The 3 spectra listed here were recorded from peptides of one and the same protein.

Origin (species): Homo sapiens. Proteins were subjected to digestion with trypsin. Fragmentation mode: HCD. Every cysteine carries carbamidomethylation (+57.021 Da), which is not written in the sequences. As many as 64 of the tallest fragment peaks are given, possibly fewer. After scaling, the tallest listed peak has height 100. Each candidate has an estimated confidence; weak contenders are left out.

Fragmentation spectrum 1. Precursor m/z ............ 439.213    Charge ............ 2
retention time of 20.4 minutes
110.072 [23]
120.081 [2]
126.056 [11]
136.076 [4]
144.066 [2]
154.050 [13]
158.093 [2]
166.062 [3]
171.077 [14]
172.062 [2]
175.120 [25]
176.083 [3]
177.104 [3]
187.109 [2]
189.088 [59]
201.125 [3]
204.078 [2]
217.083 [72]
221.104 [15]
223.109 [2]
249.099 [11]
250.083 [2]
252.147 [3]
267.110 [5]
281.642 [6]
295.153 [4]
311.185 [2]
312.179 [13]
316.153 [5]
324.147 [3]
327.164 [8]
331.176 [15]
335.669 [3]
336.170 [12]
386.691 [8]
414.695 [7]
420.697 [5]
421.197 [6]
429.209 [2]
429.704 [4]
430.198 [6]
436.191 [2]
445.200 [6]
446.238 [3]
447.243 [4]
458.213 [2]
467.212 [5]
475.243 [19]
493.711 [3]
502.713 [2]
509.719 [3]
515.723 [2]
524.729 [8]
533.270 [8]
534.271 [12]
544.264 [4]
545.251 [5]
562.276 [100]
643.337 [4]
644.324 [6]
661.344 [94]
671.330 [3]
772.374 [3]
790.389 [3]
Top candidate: SEVSYHR
Reliability: 0.99
Annotated peaks: {"175.12": "y_1", "312.18": "y_2", "475.24": "y_3", "562.28": "y_4", "281.64": "y_4^2", "661.34": "y_5", "331.18": "y_5^2", "790.39": "y_6", "217.08": "b_2", "316.15": "b_3", "158.09": "y_1-NH3", "295.15": "y_2-NH3", "458.21": "y_3-NH3", "544.26": "y_4-H2O", "545.25": "y_4-NH3", "643.34": "y_5-H2O", "644.32": "y_5-NH3", "772.37": "y_6-H2O", "386.69": "y_6-H2O^2", "189.09": "a_2", "187.11": "int(VS)", "110.07": "imm. H", "136.08": "imm. Y"}

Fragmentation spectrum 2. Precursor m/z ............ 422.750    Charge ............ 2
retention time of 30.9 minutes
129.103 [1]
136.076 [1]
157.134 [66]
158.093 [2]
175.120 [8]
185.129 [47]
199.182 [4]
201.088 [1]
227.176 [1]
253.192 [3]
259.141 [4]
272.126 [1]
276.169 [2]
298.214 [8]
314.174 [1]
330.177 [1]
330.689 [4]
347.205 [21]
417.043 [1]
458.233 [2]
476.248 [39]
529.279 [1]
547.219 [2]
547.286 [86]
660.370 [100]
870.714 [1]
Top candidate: ALLAEATR
Reliability: 0.99
Annotated peaks: {"175.12": "y_1", "276.17": "y_2", "347.21": "y_3", "476.25": "y_4", "547.29": "y_5", "660.37": "y_6", "330.69": "y_6^2", "185.13": "b_2", "298.21": "b_3", "158.09": "y_1-NH3", "259.14": "y_2-NH3", "330.18": "y_3-NH3", "458.23": "y_4-H2O", "529.28": "y_5-H2O", "157.13": "a_2", "199.18": "int(LL-CO)", "201.09": "int(AE)", "227.18": "int(LL)", "272.13": "int(AEA)", "314.17": "int(LAE)"}

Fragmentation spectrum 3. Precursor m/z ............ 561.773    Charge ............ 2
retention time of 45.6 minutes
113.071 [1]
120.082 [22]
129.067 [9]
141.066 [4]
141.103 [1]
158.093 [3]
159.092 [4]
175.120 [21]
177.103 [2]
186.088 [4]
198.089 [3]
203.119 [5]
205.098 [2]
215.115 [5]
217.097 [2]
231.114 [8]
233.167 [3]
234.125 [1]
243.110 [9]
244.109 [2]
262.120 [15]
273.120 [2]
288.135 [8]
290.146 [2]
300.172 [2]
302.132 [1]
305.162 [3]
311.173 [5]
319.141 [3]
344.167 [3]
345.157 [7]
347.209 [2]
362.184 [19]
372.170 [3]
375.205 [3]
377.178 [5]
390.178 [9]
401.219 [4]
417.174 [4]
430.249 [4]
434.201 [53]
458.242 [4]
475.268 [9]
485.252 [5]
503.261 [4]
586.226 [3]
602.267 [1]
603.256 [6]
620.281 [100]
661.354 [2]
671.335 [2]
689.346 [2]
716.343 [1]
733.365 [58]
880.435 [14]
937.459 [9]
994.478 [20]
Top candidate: GAGGFLWGSDR
Reliability: 0.99
Annotated peaks: {"175.12": "y_1", "290.15": "y_2", "377.18": "y_3", "434.20": "y_4", "620.28": "y_5", "733.37": "y_6", "880.44": "y_7", "937.46": "y_8", "994.48": "y_9", "129.07": "b_2", "186.09": "b_3", "243.11": "b_4", "390.18": "b_5", "503.26": "b_6", "689.35": "b_7", "273.12": "y_2-NH3", "417.17": "y_4-NH3", "602.27": "y_5-H2O", "603.26": "y_5-NH3", "302.13": "y_5-NH3^2", "716.34": "y_6-NH3", "372.17": "b_5-H2O", "485.25": "b_6-H2O", "671.34": "b_7-H2O", "158.09": "a_3", "215.12": "a_4", "362.18": "a_5", "475.27": "a_6", "177.10": "int(GF-CO)", "205.10": "int(GF)", "244.11": "int(WG)", "262.12": "int(GGF)", "300.17": "int(LW)", "375.21": "int(GGFL)", "120.08": "imm. F", "159.09": "imm. W"}

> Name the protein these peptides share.
KN motif and ankyrin repeat domain-containing protein 4 (KANK4, Q5T7N3).

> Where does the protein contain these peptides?
SEVSYHR (123-129), ALLAEATR (131-138), GAGGFLWGSDR (518-528).

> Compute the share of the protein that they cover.
The protein has 995 residues and they cover 26 of them (3%).